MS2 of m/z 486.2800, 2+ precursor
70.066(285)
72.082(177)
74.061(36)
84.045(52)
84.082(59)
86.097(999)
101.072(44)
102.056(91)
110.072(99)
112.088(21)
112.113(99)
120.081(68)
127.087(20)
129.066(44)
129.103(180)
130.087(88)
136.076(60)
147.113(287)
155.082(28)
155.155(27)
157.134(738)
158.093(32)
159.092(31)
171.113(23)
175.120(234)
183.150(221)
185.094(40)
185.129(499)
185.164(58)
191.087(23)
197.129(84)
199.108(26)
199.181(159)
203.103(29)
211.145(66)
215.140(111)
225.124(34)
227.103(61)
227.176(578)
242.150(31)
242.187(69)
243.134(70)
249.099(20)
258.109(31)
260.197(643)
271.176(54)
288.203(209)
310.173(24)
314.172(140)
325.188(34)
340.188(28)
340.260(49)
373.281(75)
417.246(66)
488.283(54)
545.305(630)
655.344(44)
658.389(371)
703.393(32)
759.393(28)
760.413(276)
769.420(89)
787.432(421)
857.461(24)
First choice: ALELGAELR
Est. probability: 0.75
Other candidates: AIELGAEIR (0.25)
Peaks accounted for (best match):
* 86.097 = imm L/I
* 157.134 = a2
* 545.305 = y5
* 185.129 = b2
* 787.432 = y7
* 658.389 = y6
* 175.120 = y1
* 288.203 = y2
* 314.172 = b3
* 215.140 = int(LE-CO)
* 102.056 = imm E
* 769.420 = y7-H2O
* 243.134 = int(LE)
* 417.246 = y3
* 488.283 = y4
* 271.176 = y2-NH3
* 84.045 = imm E-H2O
* 129.066 = int(GA)
* 101.072 = int(GA-CO)
* 225.124 = int(LE-H2O)
* 158.093 = y1-NH3
* 242.150 = int(LGA)
* 258.109 = int(GAE)
* 171.113 = int(LG)
* 112.088 = imm R-NH3

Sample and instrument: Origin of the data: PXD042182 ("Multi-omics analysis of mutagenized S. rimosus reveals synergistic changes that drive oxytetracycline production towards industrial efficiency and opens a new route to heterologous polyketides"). Source species: Streptomyces rimosus subsp. rimosus. Conditions of this sample: material: cells. Enzymatic digestion was performed using trypsin. Instrument = Q Exactive HF. Where isotope peaks gave a fragment's charge, it was converted to its singly charged m/z.